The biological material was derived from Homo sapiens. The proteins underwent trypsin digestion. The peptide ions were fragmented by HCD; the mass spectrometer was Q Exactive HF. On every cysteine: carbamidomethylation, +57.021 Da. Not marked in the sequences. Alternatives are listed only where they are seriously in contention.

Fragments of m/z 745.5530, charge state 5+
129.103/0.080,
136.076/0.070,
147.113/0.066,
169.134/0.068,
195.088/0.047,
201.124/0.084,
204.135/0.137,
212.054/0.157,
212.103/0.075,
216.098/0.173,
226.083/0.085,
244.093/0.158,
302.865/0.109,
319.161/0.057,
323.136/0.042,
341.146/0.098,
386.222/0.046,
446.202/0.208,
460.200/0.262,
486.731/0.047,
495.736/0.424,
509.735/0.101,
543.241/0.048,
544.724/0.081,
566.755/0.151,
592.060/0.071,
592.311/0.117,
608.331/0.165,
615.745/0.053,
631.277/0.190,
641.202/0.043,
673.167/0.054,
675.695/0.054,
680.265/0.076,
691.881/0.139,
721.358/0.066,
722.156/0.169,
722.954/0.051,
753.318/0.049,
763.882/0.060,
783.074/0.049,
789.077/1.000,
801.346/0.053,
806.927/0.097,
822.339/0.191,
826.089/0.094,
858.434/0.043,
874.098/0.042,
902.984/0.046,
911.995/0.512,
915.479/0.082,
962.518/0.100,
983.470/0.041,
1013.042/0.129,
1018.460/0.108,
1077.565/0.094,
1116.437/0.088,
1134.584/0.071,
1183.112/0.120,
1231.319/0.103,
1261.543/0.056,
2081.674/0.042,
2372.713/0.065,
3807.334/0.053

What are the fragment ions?
y1 +K at 147.113, y2 +G at 204.135, y3 +D at 319.161, y8 at 915.479, y10+++ +KL at 386.222, y12++ +PE at 691.881, y14++ +TE at 806.927, y16++ +PL at 911.995, y16+++ at 608.331, y17++ +T at 962.518, y18++ +T at 1013.042, y18+++ at 675.695, y19++ +E at 1077.565, y20++ +N at 1134.584, y21++ +P at 1183.112, y21+++ at 789.077, b2 +VT at 201.124, b7 at 753.318, b10 +S[+79.9663]PV at 1116.437, b11++ +N at 615.745, b12++ +E at 680.265, y1-H2O at 129.103, y16-H2O++ at 902.984, b8-H3PO4 at 822.339, b9-H3PO4++ at 460.200, b10-H3PO4 at 1018.460, b10-H3PO4++ at 509.735, b11-H3PO4++ at 566.755, b12-H3PO4 at 1261.543, b12-H3PO4++ at 631.277, b15-H3PO4++ at 801.346, int. PN at 212.103, int. TN at 216.098, int. NE-H2O at 226.083, int. NE at 244.093, int. NEP-H2O at 323.136, int. NEP at 341.146, int. PNETT at 543.241

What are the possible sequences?
VTNHEDGS[+79.9663]PVNEPNETTPLTEPEKLPLKEEDGK
P(correct): 99%
Runners-up: none close

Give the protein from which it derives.
Neural cell adhesion molecule 2 (NCAM2, O15394), residues 779 to 811.